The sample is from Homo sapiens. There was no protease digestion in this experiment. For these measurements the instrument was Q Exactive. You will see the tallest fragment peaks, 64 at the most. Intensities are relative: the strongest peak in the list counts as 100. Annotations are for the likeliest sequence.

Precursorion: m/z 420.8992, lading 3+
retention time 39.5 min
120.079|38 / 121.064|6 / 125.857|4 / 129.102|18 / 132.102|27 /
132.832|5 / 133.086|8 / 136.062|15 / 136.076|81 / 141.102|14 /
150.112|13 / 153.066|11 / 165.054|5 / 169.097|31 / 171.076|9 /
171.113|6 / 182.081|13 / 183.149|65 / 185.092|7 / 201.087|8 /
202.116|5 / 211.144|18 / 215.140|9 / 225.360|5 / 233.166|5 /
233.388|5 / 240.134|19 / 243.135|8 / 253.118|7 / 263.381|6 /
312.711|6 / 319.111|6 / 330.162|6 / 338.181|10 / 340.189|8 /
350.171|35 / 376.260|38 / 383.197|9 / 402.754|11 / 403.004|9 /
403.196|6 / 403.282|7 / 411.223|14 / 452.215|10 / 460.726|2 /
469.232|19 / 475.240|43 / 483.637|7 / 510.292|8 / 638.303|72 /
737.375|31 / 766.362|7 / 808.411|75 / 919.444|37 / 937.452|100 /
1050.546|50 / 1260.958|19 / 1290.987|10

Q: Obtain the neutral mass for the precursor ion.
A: 1259.676 Da = 3 × (m/z − 1.00728).

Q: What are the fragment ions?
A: {"y7": 937.452, "Imm-Y": 136.076, "y6": 808.411, "y4": 638.303, "a2": 183.149, "y8": 1050.546, "y3": 475.240, "y7-18": 919.444, "y5": 737.375, "y7^2": 469.232, "b2": 211.144, "int. PIEA": 411.223, "y1": 182.081, "y2": 338.181, "int. IE-28": 215.140, "int. PIE": 340.189, "int. IE": 243.135, "int. EA": 201.087, "int. PIEAV": 510.292, "int. AV": 171.113}

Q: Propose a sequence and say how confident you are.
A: LPIEAVYHRY
Estimated probability: 99%

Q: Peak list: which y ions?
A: y1, y2, y3, y4, y5, y6, y7 and y8.

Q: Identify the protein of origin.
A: HAUS augmin-like complex subunit 2 (HAUS2, Q9NVX0), residues 122 to 131.

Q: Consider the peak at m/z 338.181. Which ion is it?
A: The peak at m/z 338.181 is assigned to y2, which represents the last 2 residues (RY), charge 1+.